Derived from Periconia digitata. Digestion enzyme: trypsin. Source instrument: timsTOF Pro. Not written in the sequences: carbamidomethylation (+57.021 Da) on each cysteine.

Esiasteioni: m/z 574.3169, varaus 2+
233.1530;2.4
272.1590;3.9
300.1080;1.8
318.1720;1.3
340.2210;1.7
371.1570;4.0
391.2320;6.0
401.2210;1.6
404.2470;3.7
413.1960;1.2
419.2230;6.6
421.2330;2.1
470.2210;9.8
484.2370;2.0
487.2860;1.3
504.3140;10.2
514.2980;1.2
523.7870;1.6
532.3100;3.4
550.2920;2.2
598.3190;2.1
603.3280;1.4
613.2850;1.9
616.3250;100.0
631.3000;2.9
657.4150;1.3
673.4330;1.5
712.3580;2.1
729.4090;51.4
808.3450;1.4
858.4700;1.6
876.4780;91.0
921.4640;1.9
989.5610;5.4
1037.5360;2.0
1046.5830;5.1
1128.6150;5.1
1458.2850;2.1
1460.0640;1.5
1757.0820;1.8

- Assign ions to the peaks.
  b3 at 272.1590; internal PDSA at 371.1570; a4 at 391.2320; y4 at 404.2470; b4 at 419.2230; internal PDSAV at 470.2210; a5 at 504.3140; b5-H2O at 514.2980; b5 at 532.3100; y6-H2O at 598.3190; y6 at 616.3250; y7 at 729.4090; y8-H2O at 858.4700; y8 at 876.4780; y9 at 989.5610; y10 at 1046.5830

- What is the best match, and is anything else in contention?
  TGIFLPDSAVK
Certainty: 0.99

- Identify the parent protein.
  20 kDa chaperonin, chloroplastic (PDIGIT_LOCUS1107, A0A9W4XGW3), residues 30 to 40.

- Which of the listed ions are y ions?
  y4, y6, y7, y8, y9 and y10.